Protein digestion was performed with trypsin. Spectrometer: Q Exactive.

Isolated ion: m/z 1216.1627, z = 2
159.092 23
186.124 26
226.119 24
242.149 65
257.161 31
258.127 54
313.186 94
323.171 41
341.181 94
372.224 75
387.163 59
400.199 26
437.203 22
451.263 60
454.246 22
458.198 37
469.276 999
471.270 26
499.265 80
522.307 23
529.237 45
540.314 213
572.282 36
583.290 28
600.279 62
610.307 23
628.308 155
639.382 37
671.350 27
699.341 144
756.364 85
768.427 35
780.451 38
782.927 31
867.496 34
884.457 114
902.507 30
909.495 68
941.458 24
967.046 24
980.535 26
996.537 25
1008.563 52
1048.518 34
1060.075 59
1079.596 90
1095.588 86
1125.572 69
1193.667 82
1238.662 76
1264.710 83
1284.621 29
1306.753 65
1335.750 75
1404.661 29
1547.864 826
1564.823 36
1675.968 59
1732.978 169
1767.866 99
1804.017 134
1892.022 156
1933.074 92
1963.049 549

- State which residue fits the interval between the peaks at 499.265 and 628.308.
  The gap is 129.043, which matches glutamate (E), residue mass 129.043.

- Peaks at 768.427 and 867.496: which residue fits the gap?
  A difference of 99.069 is observed; it matches valine (V), residue mass 99.068.

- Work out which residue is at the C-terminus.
  Lysine [K].

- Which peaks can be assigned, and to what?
  y3+ at 372.224, y4+ at 469.276, y5+ at 540.314, y6+ at 639.382, y7+ at 768.427, y8+ at 867.496, y9+ at 996.537, y10+ at 1125.572, y11+ at 1238.662, y14+ at 1547.864, y15+ at 1675.968, y16+ at 1732.978, y17+ at 1804.017, y17++ at 902.507, y18+ at 1933.074, y18++ at 967.046, y19++ at 1060.075, y20++ at 1095.588, b3+ at 242.149, b4+ at 313.186, b5+ at 499.265, b6+ at 628.308, b7+ at 699.341, b8+ at 756.364, b9+ at 884.457, b12+ at 1193.667, b13+ at 1306.753, b15+ at 1564.823, b15++ at 782.927, b18+ at 1892.022, b19+ at 1963.049, y2-H2O+ at 257.161, y4-H2O+ at 451.263, b6-H2O+ at 610.307, a5+ at 471.270, a7+ at 671.350, int GK at 186.124, int PQ at 226.119, int PPQ at 323.171, int AWE at 387.163, immonium W at 159.092

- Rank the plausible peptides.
  * AAVAWEAGKPLVIEEVEVAPPQK: high

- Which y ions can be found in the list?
  y3, y4, y5, y6, y7, y8, y9, y10, y11, y14, y15, y16, y17, y18, y19 and y20.

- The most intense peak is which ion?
  m/z 469.276 represents y4+, namely the last 4 residues (PPQK), charge 1+.

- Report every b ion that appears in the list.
  b3, b4, b5, b6, b7, b8, b9, b12, b13, b15, b18 and b19.